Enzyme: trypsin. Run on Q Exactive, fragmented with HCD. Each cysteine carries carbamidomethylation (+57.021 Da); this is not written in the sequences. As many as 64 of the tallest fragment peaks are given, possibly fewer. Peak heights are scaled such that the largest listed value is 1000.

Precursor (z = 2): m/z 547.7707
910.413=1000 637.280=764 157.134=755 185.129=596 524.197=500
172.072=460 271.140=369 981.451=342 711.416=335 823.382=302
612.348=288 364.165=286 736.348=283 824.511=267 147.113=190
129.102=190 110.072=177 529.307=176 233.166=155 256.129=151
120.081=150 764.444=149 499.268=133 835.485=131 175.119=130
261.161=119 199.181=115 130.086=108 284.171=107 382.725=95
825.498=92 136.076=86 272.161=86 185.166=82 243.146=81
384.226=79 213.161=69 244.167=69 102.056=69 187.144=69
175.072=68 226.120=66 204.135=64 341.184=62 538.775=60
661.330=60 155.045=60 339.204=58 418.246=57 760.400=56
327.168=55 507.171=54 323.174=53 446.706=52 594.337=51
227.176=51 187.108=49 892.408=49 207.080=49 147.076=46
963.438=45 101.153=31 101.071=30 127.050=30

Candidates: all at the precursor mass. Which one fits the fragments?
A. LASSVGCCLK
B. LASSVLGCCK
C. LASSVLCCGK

LASSVLCCGK, choice C. Matched b and y ions stand at 8 for A, 9 for B and 11 for C.

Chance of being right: 99%
Marked peaks:
| m/z | ion |
|---|---|
| 129.10 | y1-H2O |
| 130.09 | y1-NH3 |
| 147.08 | internal-SS-CO |
| 147.11 | y1 |
| 157.13 | a2 |
| 175.07 | internal-SS |
| 185.13 | b2 |
| 185.17 | internal-VL-CO |
| 187.11 | y2-NH3 |
| 204.14 | y2 |
| 213.16 | internal-VL |
| 244.17 | a3 |
| 272.16 | b3 |
| 341.18 | b4-H2O |
| 364.17 | y3 |
| 446.71 | y8-H2O 2+ |
| 507.17 | y4-NH3 |
| 524.20 | y4 |
| 637.28 | y5 |
| 736.35 | y6 |
| 823.38 | y7 |
| 892.41 | y8-H2O |
| 910.41 | y8 |
| 963.44 | y9-H2O |
| 981.45 | y9 |
Likely co-fragmented peptide: GNVLVLSQHK, charge 2, m/z 547.82; its peaks: b2 172.07, b3 271.14, y2 284.17, b4 384.23, y5 612.35, y6 711.42